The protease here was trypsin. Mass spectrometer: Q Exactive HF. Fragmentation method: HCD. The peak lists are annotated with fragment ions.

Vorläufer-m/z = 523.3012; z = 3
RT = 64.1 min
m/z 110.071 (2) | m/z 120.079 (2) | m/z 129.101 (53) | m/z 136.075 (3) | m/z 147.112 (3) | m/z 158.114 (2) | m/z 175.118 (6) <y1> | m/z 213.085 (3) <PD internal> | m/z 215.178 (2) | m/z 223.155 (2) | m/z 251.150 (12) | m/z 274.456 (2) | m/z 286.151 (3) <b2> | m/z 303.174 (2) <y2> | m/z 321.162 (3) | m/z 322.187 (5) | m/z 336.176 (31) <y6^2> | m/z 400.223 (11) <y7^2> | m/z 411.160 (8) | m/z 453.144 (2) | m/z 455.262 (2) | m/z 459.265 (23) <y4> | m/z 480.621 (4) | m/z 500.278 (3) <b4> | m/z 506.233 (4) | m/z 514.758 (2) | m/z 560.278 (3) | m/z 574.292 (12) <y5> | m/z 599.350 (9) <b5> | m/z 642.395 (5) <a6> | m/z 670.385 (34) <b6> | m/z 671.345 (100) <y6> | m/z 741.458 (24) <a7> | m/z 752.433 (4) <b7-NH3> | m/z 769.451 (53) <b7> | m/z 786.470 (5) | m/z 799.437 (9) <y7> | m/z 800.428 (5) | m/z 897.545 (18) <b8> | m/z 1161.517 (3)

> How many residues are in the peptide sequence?
14 residues long.

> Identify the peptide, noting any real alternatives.
ERTLVAVKPDGVQR (high, 99%)

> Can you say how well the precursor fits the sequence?
The calculated m/z is 523.3020, so the error is -1.5 ppm.

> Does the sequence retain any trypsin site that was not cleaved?
1: after R2.

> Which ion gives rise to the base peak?
The m/z 671.345 peak is y6, meaning the last 6 residues (PDGVQR), charge 1+.